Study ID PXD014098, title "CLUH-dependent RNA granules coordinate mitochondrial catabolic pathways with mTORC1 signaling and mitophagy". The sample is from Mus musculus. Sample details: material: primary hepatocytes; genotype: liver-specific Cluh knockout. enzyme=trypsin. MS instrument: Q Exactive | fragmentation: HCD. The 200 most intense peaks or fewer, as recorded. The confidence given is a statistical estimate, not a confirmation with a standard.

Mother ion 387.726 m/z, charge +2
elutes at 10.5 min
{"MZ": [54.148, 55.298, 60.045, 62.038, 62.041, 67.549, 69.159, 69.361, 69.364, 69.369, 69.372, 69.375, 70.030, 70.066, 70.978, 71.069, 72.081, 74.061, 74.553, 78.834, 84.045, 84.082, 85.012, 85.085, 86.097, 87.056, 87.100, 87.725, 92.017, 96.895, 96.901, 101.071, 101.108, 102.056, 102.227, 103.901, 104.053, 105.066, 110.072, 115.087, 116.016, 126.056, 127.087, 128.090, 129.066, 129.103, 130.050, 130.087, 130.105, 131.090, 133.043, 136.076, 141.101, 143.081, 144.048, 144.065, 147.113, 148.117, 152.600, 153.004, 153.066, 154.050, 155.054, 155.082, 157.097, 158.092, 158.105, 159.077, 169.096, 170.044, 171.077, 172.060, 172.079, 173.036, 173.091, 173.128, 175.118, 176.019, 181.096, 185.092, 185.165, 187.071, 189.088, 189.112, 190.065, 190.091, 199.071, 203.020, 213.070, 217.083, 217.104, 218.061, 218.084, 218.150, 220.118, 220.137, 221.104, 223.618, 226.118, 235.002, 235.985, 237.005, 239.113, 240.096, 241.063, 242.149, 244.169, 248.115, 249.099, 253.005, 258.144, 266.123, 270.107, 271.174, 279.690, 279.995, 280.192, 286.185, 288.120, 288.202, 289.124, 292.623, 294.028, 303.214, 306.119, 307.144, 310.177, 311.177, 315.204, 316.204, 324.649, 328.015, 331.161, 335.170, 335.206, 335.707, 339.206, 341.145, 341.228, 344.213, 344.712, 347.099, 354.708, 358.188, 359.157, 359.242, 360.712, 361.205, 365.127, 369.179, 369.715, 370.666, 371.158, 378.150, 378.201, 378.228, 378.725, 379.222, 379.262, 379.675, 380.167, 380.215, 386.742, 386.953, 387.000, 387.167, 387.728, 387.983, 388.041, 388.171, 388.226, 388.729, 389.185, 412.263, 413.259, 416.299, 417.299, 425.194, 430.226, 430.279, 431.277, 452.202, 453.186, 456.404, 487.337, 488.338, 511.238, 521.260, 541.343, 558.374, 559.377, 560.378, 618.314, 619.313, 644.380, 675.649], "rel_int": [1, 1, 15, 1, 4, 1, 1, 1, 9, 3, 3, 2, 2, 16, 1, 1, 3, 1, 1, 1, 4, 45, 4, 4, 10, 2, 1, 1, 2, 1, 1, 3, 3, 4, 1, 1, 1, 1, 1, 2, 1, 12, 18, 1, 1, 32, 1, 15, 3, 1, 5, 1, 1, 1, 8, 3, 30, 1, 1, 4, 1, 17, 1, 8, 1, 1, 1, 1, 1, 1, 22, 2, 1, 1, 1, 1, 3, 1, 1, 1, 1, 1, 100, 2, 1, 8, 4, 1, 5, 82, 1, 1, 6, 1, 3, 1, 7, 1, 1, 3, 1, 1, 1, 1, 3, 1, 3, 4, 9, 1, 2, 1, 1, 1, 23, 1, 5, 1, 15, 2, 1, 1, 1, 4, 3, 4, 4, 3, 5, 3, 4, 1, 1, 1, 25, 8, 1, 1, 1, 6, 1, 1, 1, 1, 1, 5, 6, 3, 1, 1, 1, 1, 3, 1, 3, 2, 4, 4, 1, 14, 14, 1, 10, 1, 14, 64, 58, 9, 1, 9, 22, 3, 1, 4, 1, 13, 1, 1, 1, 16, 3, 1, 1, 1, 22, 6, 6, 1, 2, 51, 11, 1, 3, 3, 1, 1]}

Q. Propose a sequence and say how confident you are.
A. SEAALRK (0.99)

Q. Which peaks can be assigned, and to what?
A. 60.045 a1, 84.045 immonium E-H2O, 84.082 immonium K-NH3, 85.085 immonium K-NH3+i, 86.097 immonium L/I, 87.100 immonium L/I+i, 101.108 immonium K, 102.056 immonium E, 115.087 internal AA-CO, 129.103 y1-H2O, 130.087 y1-NH3, 130.105 y1-H2O+i, 131.090 y1-NH3+i, 143.081 internal AA, 147.113 y1, 148.117 y1+i, 189.088 a2, 190.091 a2+i, 199.071 b2-H2O, 217.083 b2, 218.084 b2+i, 244.169 y4²⁺, 270.107 b3-H2O, 271.174 y5-NH3²⁺, 279.690 y5²⁺, 280.192 y5²⁺+i, 286.185 y2-NH3, 288.120 b3, 289.124 b3+i, 303.214 y2, 331.161 a4, 335.206 y6-H2O²⁺, 335.707 y6-H2O²⁺+i, 341.145 b4-H2O, 341.228 internal ALR, 344.213 y6²⁺, 344.712 y6²⁺+i, 359.157 b4, 378.725 parent-H2O²⁺, 387.728 parent²⁺, 416.299 y3, 417.299 y3+i, 487.337 y4, 488.338 y4+i, 541.343 y5-NH3, 558.374 y5, 559.377 y5+i, 560.378 y5+2i

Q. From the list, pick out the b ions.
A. b2, b3 and b4.

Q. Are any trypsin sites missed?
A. Missed cleavage count: 1; located after R6.

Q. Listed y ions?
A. y1, y2, y3, y4, y5 and y6.